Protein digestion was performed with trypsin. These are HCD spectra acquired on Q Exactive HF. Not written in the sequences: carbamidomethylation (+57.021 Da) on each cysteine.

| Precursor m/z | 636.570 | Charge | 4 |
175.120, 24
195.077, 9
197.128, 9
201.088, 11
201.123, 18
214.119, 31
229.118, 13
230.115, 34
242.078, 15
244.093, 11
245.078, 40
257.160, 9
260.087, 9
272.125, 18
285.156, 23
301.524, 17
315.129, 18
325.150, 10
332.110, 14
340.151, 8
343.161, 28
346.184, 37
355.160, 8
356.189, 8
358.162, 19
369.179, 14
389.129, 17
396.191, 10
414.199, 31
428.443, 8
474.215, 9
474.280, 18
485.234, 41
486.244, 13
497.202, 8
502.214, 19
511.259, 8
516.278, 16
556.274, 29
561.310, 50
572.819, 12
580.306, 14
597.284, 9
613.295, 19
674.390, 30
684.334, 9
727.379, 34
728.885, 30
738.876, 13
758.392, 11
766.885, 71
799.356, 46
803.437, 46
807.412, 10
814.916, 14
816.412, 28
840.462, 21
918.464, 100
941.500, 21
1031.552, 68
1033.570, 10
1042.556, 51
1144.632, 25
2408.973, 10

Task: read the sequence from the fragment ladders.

Since the precursor at m/z 636.570 has charge 4+, its neutral mass is 2542.251 Da.

y ladder as read from the C-terminus, with water plus a proton (19.018) as the base:
y1 175.120: +156.102 = R
y3 346.184: +171.064 = tentatively G + N, order unknown
y4 474.280: +128.096 = K
y5 561.310: +87.030 = S
y6 674.390: +113.080 = L/I
y7 803.437: +129.047 = E
y8 918.464: +115.027 = D
y9 1031.552: +113.088 = L/I
y10 1144.632: +113.080 = L/I
How far from the last y ion to MH+? 1398.63 = residues left unassigned

b series, reading in from the N-terminus, initial value a proton (1.007):
b 214.119: +213.112 = tentatively G + R, or N + V, order unknown
b 285.156: +71.037 = A
b 414.199: +129.043 = E
b 485.234: +71.035 = A
b 556.274: +71.040 = A
b 613.295: +57.021 = G
b 684.334: +71.039 = A
b 799.356: +115.022 = D

The complement of y 1144.632 lies 600.28 from b 799.356: residues left unassigned

Partial sequence: <213.112>AEAAGAD<600.28>LLDELSK<171.064>R. L stands for leucine or isoleucine, which have the same mass.

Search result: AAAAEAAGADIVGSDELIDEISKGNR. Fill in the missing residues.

213.112 Da is AAA, whose residues add up to 213.111.
600.28 Da is IVGSDE, whose residues add up to 600.276.
171.064 Da is GN, whose residues add up to 171.064.
Total: 2542.251 Da calculated, 2542.251 Da from the precursor.

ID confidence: 99%
Identified fragments: y1 +R (175.120) | y3 +GN (346.184) | y4 +K (474.280) | y5 +S (561.310) | y6 +I (674.390) | y7 +E (803.437) | y8 +D (918.464) | y9 +I (1031.552) | y9++ (516.278) | y10 +L (1144.632) | y10++ (572.819) | y14++ (766.885) | y15++ +V (816.412) | b3 +AAA (214.119) | b4 +A (285.156) | b5 +E (414.199) | b6 +A (485.234) | b7 +A (556.274) | b8 +G (613.295) | b9 +A (684.334) | b10 +D (799.356) | y15-H2O++ (807.412) | b5-H2O (396.191) | a4 (257.160) | internal AE (201.088) | internal IS (201.123) | internal DI (229.118) | internal GSD-H2O (242.078) | internal GAD (244.093) | internal DE (245.078) | internal GSD (260.087) | internal AAE (272.125) | internal AGAD (315.129) | internal SDE (332.110) | internal DEL-H2O (340.151) | internal AAAE (343.161) | internal DEL (358.162) | internal GSDE (389.129)